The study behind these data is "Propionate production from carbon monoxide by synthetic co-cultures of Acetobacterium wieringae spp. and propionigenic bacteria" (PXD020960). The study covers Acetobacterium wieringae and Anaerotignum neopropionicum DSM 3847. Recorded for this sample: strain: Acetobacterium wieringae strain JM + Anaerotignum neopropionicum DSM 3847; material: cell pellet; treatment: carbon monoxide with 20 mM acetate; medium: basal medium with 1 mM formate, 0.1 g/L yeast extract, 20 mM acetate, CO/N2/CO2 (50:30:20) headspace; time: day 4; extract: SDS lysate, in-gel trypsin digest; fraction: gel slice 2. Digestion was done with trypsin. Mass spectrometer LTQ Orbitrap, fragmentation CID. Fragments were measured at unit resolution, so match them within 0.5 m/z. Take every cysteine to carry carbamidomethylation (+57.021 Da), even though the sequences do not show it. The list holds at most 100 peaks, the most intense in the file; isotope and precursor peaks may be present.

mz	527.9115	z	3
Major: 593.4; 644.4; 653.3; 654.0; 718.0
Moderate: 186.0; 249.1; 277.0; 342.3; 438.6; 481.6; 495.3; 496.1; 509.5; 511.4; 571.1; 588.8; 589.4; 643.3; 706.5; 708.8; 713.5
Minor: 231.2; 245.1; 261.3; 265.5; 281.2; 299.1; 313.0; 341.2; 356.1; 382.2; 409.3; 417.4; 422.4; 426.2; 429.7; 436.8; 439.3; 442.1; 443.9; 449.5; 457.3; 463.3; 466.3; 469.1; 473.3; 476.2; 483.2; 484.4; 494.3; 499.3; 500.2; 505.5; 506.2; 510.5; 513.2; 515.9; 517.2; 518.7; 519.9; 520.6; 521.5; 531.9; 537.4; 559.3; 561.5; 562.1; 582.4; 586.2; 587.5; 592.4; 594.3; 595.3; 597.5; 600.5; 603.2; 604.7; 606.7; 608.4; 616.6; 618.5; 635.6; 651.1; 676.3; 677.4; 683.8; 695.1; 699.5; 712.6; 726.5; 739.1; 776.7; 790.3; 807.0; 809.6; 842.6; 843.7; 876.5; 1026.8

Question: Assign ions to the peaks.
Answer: 281.2 (y2 +DF), 409.3 (y3 +K), 593.4 (y5 +PS), 706.5 (y6 +L), 588.8 (y10^2), 653.3 (y11^2 +E), 718.0 (y12^2 +E), 277.0 (b2 +FE), 739.1 (b6), 438.6 (b7^2 +H), 495.3 (b8^2 +L), 644.4 (y11-H2O^2), 249.1 (a2), 708.8 (b12^2 or y12-H2O^2), 594.3 (y5 M+1)

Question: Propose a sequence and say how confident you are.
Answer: FEEDAFHLPSKDF 0.99

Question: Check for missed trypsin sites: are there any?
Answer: Missed cleavage count: 1; located after K11.

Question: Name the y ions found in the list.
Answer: y2, y3, y5, y6, y10, y11 and y12.

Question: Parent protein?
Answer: Serine--tRNA ligase (serS, A0A1F2PEJ6, Acetobacterium wieringae), residues 212 to 224.